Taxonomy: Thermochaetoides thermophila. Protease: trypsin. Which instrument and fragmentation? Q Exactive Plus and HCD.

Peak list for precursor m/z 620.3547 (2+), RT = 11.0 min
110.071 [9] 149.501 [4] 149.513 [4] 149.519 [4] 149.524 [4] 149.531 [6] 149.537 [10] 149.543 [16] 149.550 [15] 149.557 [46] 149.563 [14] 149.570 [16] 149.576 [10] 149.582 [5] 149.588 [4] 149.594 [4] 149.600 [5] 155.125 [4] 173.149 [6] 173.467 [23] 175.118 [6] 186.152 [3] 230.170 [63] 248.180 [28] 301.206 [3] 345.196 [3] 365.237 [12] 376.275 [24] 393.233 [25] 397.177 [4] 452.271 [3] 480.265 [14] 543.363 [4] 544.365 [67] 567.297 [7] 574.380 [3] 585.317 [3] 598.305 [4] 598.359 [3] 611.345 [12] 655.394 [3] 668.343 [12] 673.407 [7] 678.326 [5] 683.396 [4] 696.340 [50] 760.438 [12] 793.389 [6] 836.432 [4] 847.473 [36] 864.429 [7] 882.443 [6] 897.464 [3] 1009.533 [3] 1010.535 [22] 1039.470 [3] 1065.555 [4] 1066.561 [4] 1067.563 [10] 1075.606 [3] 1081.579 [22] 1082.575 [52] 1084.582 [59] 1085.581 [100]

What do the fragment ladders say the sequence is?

The neutral mass of the precursor (m/z 620.3547, 2+) is 1238.695 Da.

Reading the y ions from the C-terminus, with water plus a proton (19.018) as the start:
y1 376.275: +357.257 = K(+229.16)
y3 544.365: +168.090 = a gap that may be A + P (this step gives no order)
y4 673.407: +129.042 = E
y5 760.438: +87.031 = S
y6 847.473: +87.035 = S
From the last y ion to the whole peptide (MH+): 392.23 = Y with the terminal +229.16

b series, read from the N-terminus, beginning at a proton (1.007):
b1 393.233: +392.226 = Y with the terminal +229.16
b2 480.265: +87.032 = S
b3 567.297: +87.032 = S
b4 696.340: +129.043 = E
b5 793.389: +97.049 = P
b6 864.429: +71.040 = A
Interval from the last b ion to the full peptide (MH+ less H2O): 357.26 = K(+229.16)

Spectrum assigned to (+229.16)-YSSEPAK(+229.16) (calc. 1238.691 Da).

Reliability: 99%
Matched peaks:
230.170 whole tag
365.237 a1
376.275 y1
393.233 b1
452.271 a2
480.265 b2
544.365 y3
567.297 b3
611.345 prec-H2O++
655.394 y4-H2O
668.343 a4
673.407 y4
678.326 b4-H2O
696.340 b4
760.438 y5
793.389 b5
836.432 a6
847.473 y6
864.429 b6